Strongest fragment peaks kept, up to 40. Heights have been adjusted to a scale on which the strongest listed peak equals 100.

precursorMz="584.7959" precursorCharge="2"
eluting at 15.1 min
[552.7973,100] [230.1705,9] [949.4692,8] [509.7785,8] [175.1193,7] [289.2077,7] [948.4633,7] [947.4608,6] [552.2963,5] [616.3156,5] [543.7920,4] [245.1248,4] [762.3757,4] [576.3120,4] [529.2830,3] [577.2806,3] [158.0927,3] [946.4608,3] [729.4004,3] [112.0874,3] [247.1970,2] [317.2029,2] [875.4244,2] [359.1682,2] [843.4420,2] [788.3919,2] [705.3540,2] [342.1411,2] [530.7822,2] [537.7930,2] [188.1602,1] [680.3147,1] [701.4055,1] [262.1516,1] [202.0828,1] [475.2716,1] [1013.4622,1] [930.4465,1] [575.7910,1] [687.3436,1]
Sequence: [TMT6plex]-SM[Oxidation]ESINSR
Estimated probability: 0.99
Runners-up: none
PTMs: a TMT 6/10/11-plex tag on the N-terminus and oxidation on M2
Formula: C43[13C]4H82N13[15N]O18S
Monoisotopic mass: 1167.5757 Da
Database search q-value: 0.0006
Protein: Large ribosomal subunit protein eL30 (RPL30, I3J3A6)
Residues: 10-17
Ion assignments: 112.09 (Imm-R-NH3); 158.09 (y1-NH3+); 175.12 (y1+); 230.17 (cleaved tag); 245.12 (y2-NH3+); 262.15 (y2+); 289.21 (a1+); 317.20 (b1+); 359.17 (y3-NH3+); 529.28 (b3-CH4SO+); 552.80 (prec-CH4SO++); 575.79 (prec-H2O++); 576.31 (y5+); 616.32 (b4-CH4SO+); 680.31 (b4+); 687.34 (y6-H2O+); 705.35 (y6+); 729.40 (b5-CH4SO+); 788.39 (y7-CH4SO+); 843.44 (b6-CH4SO+)

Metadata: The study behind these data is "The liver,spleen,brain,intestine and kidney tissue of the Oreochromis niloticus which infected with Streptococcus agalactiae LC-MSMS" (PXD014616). The origin of the sample is Oreochromis niloticus niloticus. Sample conditions: fraction: 5. enzyme=trypsin. Instrument: Q Exactive; fragmentation: HCD.